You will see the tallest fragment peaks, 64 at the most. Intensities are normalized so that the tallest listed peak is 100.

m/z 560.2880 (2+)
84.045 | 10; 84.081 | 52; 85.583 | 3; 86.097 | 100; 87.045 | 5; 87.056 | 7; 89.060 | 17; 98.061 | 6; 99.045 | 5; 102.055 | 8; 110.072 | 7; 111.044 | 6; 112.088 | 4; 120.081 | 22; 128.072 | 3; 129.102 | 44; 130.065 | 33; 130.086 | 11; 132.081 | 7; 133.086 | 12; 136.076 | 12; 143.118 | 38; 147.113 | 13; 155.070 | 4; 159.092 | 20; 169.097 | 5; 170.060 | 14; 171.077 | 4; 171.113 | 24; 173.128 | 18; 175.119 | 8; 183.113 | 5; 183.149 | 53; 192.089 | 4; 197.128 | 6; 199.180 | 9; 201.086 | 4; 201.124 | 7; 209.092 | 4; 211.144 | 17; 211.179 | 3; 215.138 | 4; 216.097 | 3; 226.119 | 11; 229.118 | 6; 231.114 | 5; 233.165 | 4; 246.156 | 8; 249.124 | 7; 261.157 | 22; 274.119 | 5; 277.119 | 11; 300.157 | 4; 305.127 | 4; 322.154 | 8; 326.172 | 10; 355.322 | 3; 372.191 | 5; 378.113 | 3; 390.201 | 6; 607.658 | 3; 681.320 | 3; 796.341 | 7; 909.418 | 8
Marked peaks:
84.045  imm. E-H2O
84.081  imm. K-NH3
86.097  imm. L/I
87.056  imm. N
102.055  imm. E
120.081  imm. F
129.102  y1-H2O
130.086  y1-NH3
147.113  y1
183.149  a2
211.144  b2
261.157  y2
326.172  internal PLD
372.191  y3-H2O
390.201  y3
681.320  y6
796.341  y7
909.418  y8
Proposed sequence: LPLDGSFENK
Probability: 0.99
Lower-ranked matches: none in contention
Chemical formula: C50H78N12O17; Mass error: +0.6 ppm; Bond coverage: 6 of 9; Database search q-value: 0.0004; Protein: Regulatory protein MsrR (BG04_859, A0A0B6AMY4); Protein positions: 235-244; Protein's organism: Priestia megaterium; Stretches of unproven order: L1-P2, G5-F7

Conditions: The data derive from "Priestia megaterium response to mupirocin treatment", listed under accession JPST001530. Sample source (organism): Priestia megaterium NBRC 15308 = ATCC 14581. Experimental condition: strain: NBRC 15308 (ATCC 14581). The digest was prepared with trypsin. Spectra from Q Exactive.